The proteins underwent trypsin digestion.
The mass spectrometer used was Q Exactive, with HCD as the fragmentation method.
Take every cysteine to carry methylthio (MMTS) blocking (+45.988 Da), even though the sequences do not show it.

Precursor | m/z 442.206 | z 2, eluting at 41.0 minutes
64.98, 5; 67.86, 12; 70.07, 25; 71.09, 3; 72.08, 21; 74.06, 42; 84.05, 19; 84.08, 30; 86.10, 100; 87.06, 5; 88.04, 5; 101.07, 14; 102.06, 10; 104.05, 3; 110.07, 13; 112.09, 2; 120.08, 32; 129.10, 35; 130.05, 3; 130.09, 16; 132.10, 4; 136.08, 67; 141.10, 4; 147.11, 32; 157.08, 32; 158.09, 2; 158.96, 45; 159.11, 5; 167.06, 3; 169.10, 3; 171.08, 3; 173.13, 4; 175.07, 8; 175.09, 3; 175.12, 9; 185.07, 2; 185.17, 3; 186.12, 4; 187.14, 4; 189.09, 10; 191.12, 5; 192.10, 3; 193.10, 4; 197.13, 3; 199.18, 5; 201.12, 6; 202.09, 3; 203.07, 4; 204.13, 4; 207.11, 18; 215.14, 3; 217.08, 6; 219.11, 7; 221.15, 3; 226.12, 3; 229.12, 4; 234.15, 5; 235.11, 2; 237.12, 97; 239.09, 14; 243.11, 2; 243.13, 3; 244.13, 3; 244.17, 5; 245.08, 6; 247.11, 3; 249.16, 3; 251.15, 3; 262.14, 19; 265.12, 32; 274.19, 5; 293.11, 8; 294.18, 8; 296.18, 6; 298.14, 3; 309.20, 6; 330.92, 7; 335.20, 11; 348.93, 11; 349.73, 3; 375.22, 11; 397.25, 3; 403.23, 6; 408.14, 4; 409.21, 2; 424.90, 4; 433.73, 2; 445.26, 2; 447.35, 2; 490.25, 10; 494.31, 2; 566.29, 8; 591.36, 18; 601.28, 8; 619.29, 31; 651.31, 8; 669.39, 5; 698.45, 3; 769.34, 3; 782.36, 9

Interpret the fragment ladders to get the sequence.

The precursor ion (m/z 442.206, charge 2+) has a neutral mass of 882.397 Da.

From the C-terminus, the y series, with water plus one proton (19.018) as its origin:
y1 147.11: +128.09 = K
y2 262.14: +115.03 = D
y3 375.22: +113.08 = L/I
y4 490.25: +115.03 = D
y5 619.29: +129.04 = E
y6 782.36: +163.07 = Y
From the last y ion up to MH+: 101.04 = T

The peptide TYEDIDK is the match, with a theoretical mass of 882.397 Da. The mass differences alone cannot distinguish L from I.

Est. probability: 0.99
Explained peaks: 74.06 = a1; 84.05 = imm. E-H2O; 84.08 = imm. K-NH3; 86.10 = imm. L/I; 88.04 = imm. D; 102.06 = imm. E; 129.10 = y1-H2O; 130.09 = y1-NH3; 136.08 = imm. Y; 147.11 = y1; 201.12 = DI-CO internal; 217.08 = ED-CO internal; 229.12 = DI internal; 237.12 = a2; 244.13 = y2-H2O; 245.08 = ED internal; 247.11 = b2-H2O; 262.14 = y2; 265.12 = b2; 293.11 = YE internal; 375.22 = y3; 408.14 = YED internal; 490.25 = y4; 601.28 = y5-H2O; 619.29 = y5; 782.36 = y6